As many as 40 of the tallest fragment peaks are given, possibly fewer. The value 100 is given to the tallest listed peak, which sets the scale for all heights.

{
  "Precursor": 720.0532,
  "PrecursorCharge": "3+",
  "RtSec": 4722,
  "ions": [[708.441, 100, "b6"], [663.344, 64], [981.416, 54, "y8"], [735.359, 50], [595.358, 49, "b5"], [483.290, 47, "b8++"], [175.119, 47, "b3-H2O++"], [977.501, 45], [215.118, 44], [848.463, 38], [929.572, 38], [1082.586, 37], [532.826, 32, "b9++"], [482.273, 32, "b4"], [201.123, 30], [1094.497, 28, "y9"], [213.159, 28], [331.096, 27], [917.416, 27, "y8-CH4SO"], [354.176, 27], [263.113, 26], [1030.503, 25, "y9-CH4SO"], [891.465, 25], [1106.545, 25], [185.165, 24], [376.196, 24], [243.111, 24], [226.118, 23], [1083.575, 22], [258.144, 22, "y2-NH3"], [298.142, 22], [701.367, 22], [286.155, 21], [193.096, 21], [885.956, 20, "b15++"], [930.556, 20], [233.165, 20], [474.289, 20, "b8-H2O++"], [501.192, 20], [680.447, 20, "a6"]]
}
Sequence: RLPDLIKEVLSM(+15.99)DDEIQK
Match confidence: 90%
Alternatives: -
Elemental formula: C93H160N24O32S
Mass error: +1.2 ppm
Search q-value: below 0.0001
From protein: Glutamine--fructose-6-phosphate aminotransferase [isomerizing] 1 (Gfpt1, P47856)
Protein's organism: Mus musculus

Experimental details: This one is from Mus musculus. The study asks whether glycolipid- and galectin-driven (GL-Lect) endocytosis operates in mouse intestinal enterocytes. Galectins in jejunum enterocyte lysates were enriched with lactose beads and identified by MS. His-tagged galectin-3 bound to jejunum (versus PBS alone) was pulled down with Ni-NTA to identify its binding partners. Recorded for this sample: strain: C57BL/6; material: jejunum enterocytes. Protease: trypsin. The method of fragmentation was HCD.